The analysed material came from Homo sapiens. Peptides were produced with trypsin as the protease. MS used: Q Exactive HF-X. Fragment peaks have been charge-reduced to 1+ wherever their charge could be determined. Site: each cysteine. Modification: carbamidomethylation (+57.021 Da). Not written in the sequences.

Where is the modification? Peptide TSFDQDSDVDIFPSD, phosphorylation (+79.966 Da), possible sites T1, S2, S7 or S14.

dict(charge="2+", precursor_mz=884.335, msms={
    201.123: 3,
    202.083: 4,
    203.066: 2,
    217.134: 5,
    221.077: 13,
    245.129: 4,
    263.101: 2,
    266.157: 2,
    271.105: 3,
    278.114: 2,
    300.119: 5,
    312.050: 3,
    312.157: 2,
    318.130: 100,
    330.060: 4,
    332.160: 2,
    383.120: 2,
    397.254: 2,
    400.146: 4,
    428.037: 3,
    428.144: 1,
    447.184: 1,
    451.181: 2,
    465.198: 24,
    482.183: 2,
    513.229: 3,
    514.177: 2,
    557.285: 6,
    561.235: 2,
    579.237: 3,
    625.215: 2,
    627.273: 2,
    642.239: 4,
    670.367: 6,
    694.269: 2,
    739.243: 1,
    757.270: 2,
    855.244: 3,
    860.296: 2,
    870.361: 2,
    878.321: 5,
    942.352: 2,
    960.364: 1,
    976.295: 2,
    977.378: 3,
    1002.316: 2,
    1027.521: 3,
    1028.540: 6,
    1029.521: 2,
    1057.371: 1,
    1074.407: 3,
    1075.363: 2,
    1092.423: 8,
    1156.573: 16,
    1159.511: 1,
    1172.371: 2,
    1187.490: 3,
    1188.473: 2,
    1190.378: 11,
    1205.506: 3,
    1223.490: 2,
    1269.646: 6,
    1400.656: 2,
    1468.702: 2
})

The modification is located at S7, i.e. TSFDQDS(+79.97)DVDIFPSD. Supporting ion data: b5 at 579.237, b6 at 694.269 and y9 at 1074.407. Fit: S7, not S2. A modification at S7 accounts for b5 at 579.237, b6 at 694.269 and y9 at 1074.407, whereas one at T1 does not. The signal assigned to y2 at 221.077, y3 at 318.130 and y4 at 465.198 is compatible with S7 and not with S14.

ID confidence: 99%
Interpreted peaks: 221.077 [y2], 318.130 [y3], 465.198 [y4], 1074.407 [y9], 451.181 [b4], 579.237 [b5], 694.269 [b6], 976.295 [b8], 1075.363 [b9], 203.066 [y2-H2O], 300.119 [y3-H2O], 447.184 [y4-H2O], 561.235 [b5-H2O], 878.321 [b8-H3PO4], 977.378 [b9-H3PO4], 1172.371 [b10-H2O], 1205.506 [b11-H3PO4], 217.134 [int FP-CO], 245.129 [int FP], 263.101 [int FD], 332.160 [int FPS]